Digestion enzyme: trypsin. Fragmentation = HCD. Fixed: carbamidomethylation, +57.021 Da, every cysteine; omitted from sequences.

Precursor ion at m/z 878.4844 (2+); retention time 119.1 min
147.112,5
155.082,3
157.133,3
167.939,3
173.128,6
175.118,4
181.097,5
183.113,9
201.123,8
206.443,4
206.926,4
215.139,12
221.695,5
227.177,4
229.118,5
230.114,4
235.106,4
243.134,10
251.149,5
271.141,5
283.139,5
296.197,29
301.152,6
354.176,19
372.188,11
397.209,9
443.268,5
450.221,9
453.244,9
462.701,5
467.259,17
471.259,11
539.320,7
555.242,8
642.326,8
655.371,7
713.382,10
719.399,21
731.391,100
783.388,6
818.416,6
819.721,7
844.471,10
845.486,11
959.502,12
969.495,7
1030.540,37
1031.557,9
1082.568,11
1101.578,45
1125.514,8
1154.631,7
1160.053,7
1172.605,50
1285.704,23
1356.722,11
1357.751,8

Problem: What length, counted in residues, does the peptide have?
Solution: It contains 19 residues.

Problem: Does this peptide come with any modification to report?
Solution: No, there is none to report.

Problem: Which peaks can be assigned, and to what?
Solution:
| m/z | ion |
|---|---|
| 147.112 | y1 |
| 450.221 | y4 |
| 731.391 | y7 |
| 844.471 | y8 |
| 959.502 | y9 |
| 1030.540 | y10 |
| 1101.578 | y11 |
| 1172.605 | y12 |
| 1285.704 | y13 |
| 1356.722 | y14 |
| 201.123 | b2 |
| 471.259 | b6 |
| 655.371 | b8 |
| 713.382 | y7-H2O |
| 183.113 | b2-H2O |
| 453.244 | b6-H2O |
| 173.128 | a2 |
| 229.118 | internal-DI |
| 230.114 | internal-TAG |
| 271.141 | internal-AGAA |
| 301.152 | internal-TAGA |
| 397.209 | internal-ADIP |

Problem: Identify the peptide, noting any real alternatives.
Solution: VTAGAALAAADIPALDTSK 90%